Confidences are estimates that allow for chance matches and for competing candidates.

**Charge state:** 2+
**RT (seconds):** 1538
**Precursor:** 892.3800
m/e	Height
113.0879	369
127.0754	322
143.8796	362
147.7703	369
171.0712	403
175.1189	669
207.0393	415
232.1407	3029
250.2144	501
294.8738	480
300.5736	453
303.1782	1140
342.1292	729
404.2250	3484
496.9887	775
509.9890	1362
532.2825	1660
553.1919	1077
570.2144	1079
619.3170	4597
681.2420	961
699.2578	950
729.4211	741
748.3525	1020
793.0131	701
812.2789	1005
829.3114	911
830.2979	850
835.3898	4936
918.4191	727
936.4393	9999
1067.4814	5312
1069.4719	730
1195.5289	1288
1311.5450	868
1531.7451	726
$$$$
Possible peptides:
- ETENNQMTSESGATAGR picked at isotope +1 (90%)
Mods: none
Species: Homo sapiens
Observed mass: 1782.745 Da (M+1 peak)
Residues the ladder does not order: E1-N5, G12-A13
Ions assigned: {"175.1189": "y1", "232.1407": "y2", "303.1782": "y3", "404.2250": "y4", "532.2825": "y6", "619.3170": "y7", "748.3525": "y8", "835.3898": "y9", "936.4393": "y10", "1067.4814": "y11", "1195.5289": "y12", "918.4191": "y10-H2O", "342.1292": "b3-H2O", "570.2144": "b5-H2O", "699.2578": "b6-NH3", "829.3114": "b7-H2O", "830.2979": "b7-NH3"}

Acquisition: The sample material stems from Homo sapiens. Digested with trypsin. The experiment used HCD for fragmentation.